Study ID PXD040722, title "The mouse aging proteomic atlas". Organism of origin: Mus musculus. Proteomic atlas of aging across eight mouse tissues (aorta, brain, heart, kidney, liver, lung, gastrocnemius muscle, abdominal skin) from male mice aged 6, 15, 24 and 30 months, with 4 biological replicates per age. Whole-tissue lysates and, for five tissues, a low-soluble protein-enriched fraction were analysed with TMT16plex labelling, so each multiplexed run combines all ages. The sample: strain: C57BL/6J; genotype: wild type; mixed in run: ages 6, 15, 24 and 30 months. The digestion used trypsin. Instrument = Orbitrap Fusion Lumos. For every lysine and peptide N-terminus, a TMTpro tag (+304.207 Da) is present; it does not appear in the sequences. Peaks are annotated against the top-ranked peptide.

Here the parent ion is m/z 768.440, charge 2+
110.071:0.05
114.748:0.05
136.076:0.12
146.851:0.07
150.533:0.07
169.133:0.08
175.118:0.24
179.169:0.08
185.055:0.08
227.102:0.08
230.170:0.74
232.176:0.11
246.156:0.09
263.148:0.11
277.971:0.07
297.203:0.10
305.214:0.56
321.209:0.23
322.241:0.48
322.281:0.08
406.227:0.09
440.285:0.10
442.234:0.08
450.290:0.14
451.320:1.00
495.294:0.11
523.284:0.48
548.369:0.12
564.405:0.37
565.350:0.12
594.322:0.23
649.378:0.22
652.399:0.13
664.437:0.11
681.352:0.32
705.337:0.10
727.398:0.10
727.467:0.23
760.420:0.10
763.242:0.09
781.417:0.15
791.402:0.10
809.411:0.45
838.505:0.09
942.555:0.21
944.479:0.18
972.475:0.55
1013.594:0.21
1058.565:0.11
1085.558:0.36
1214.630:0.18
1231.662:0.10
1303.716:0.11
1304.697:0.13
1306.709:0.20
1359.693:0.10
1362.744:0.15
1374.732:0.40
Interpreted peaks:
imm. Y	136.076
intact tag	305.214
y1	451.320
a1	495.294
b1	523.284
y2	564.405
b2	594.322
b3	681.352
y3	727.467
a4	781.417
b4-18	791.402
b4	809.411
y4-17	838.505
y5	942.555
a5	944.479
b5	972.475
y6	1013.594
b6	1085.558
Assignment: W[+31.9898]ASQYLK
ID confidence: fairly confident
Other possibilities: none close
Modified residues: dioxidation on W1
Molecular formula: C59[13C]14H112N12[15N]4O19
Explained intensity: 50%
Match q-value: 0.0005
Protein's organism: Mus musculus
Precursor neutral mass: 1534.865 Da
Order not fixed by the main ion series: none